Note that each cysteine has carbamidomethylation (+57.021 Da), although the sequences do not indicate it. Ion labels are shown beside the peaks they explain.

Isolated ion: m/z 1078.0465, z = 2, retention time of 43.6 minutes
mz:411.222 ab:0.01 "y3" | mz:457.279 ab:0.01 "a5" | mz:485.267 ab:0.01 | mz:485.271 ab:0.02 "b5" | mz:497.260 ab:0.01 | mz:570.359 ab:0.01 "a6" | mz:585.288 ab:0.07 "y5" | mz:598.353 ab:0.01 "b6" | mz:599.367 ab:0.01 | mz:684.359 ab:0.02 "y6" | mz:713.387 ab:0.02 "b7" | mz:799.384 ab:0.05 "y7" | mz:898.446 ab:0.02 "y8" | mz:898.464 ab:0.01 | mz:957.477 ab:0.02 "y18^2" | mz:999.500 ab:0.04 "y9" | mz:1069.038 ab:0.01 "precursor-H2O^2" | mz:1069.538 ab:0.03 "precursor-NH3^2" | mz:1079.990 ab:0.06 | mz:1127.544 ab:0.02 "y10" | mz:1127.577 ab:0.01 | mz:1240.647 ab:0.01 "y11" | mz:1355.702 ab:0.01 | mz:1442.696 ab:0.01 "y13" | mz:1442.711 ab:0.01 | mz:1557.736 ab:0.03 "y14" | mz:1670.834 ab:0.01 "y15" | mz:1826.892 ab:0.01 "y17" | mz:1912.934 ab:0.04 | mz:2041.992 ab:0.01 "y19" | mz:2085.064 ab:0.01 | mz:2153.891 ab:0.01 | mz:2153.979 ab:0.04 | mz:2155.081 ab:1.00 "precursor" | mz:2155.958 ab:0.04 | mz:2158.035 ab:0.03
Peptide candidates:
* LQSGVIN[Deamidated]SDLQTVDVSSYTK (confidence 0.99)
Modifications: deamidation on N7
Calculated mass: 2154.0692 Da
Mass error: +4.3 ppm
Intensity explained: 82%
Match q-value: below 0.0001
Protein: T9SS C-terminal target domain-containing protein (D1632_13500, A0A3M7L785)
Residues: 669-688
Organism: Chryseobacterium nematophagum
Precursor neutral mass: 2154.078 Da
Order taken from the database: G4-V5, S8-D9, Y18-K20

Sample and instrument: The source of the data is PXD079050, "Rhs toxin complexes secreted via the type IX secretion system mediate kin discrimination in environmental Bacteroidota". Material from Chryseobacterium nematophagum was analysed. Conditions of this sample: material: culture supernatant (secreted proteins); genotype: wild type; time: overnight culture; extract: TCA precipitation. Digestion enzyme: trypsin. The mass spectrometer was timsTOF HT.